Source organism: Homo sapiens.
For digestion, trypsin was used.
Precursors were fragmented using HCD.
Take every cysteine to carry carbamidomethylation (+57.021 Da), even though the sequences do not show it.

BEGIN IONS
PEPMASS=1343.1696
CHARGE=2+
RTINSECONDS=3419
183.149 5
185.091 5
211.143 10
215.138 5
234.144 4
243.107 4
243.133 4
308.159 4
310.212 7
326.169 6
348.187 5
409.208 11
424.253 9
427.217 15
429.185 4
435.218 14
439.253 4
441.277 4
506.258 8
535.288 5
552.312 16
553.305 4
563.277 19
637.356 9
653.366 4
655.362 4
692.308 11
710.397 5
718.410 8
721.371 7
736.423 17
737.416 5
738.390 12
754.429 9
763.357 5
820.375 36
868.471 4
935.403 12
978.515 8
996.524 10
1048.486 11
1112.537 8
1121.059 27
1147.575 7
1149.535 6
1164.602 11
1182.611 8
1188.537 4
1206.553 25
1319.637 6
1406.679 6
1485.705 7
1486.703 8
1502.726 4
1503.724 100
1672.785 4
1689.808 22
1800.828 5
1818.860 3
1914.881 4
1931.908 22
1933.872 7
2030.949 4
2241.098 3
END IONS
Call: ELTTPLVNQWPSLGTLN[Deamidated]GAEGASNSK
Match confidence: high, 99%
Runners-up: none close
Elemental formula: C116H185N31O42
Mass error: -1.7 ppm
Intensity explained: 87%
Cleavages seen: 21 of 25
From protein: RUN domain-containing protein 3A (RUNDC3A, Q59EK9)
Taxon: Homo sapiens
Annotated peaks: 1503.724 [y16] | 820.375 [y9] | 1121.059 [y22^2+] | 1206.553 [y13] | 1689.808 [y17] | 1931.908 [y19] | 563.277 [y6] | 736.423 [b7-H2O] | 552.312 [int(PLVNQ)] | 427.217 [b4-H2O] | 435.218 [y4] | 935.403 [y10] | 738.390 [int(PLVNQW)] | 692.308 [y7] | 1048.486 [y11] | 1164.602 [b10-H2O] | 211.143 [int(PL)] | 996.524 [b9] | 424.253 [int(PLVN)] | 637.356 [b6-H2O] | 754.429 [b7] | 506.258 [y5] | 1486.703 [y16-NH3] | 1112.537 [y22-NH3^2+] | 1182.611 [b10] | 978.515 [b9-H2O] | 1485.705 [y16-H2O] | 310.212 [int(PLV)] | 1406.679 [y15] | 326.169 [b3-H2O] | 1319.637 [y14] | 1149.535 [y12] | 348.187 [y3] | 185.091 [int(PS)] | 1800.828 [y18-NH3] | 215.138 [a2] | 763.357 [y8] | 183.149 [int(PL-CO)] | 429.185 [int(NQW)] | 2030.949 [y20] | 868.471 [b8] | 243.107 [int(NQ)] | 234.144 [y2] | 655.362 [b6] | 1672.785 [y17-NH3] | 1188.537 [y13-H2O] | 243.133 [b2] | 1914.881 [y19-NH3] | 2241.098 [y22]